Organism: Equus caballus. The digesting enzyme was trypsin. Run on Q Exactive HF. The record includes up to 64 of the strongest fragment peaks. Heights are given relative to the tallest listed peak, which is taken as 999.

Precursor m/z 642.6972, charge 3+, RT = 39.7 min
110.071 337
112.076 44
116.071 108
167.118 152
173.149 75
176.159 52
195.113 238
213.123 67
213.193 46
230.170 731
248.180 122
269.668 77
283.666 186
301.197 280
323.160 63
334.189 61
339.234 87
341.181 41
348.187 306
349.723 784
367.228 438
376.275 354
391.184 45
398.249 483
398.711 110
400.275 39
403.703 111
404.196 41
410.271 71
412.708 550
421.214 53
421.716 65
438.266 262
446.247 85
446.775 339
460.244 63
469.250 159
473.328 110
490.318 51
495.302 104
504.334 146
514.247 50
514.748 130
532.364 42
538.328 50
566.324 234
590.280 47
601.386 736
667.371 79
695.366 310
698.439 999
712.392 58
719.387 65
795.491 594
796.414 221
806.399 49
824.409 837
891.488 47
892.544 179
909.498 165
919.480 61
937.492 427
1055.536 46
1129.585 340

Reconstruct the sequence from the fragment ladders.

Precursor neutral mass is 1925.070 Da (m/z 642.6972, charge state 3+).

From a start of water plus a proton (19.018), the y ions read from the C-terminal end:
y1 376.275: +357.257 = K(+229.16)
y2 504.334: +128.059 = Q
y3 601.386: +97.052 = P
y4 698.439: +97.053 = P
y5 795.491: +97.052 = P
y6 892.544: +97.053 = P
Last y -> MH+ (whole peptide): 1033.53 = a stretch of undetermined residues

b series from the N-terminal end, starting value H+ (1.007):
b1 367.228: +366.221 = H with the terminal +229.16
b2 438.266: +71.038 = A
b3 566.324: +128.058 = Q
b4 695.366: +129.042 = E
b5 824.409: +129.043 = E
b6 937.492: +113.083 = L/I

Joining the ladders at b 937.492 and y 892.544: 97.05 = P

Peptide: [+229.1629]-HAQEELPPPPPQK[+229.1629] | calculated mass: 1925.078 Da. The masses do not tell L from I, so that choice is not read from the ladders.

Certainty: 0.99
Matched peaks: Imm-H 110.071, internal PP-CO 167.118, internal PP 195.113, tag ion 230.170, b3++ 283.666, y3++ 301.197, a1 339.234, b4++ 348.187, y4++ 349.723, b1 367.228, y1 376.275, y5++ 398.249, b5-H2O++ 403.703, b5-NH3++ 404.196, a2 410.271, b5++ 412.708, b2 438.266, y6++ 446.775, b6-H2O++ 460.244, b6++ 469.250, y7++ 495.302, y2 504.334, a3 538.328, b3 566.324, y3 601.386, a4 667.371, b4 695.366, y4 698.439, y5 795.491, a5 796.414, b5-H2O 806.399, b5 824.409, y6 892.544, a6 909.498, b6-H2O 919.480, b6 937.492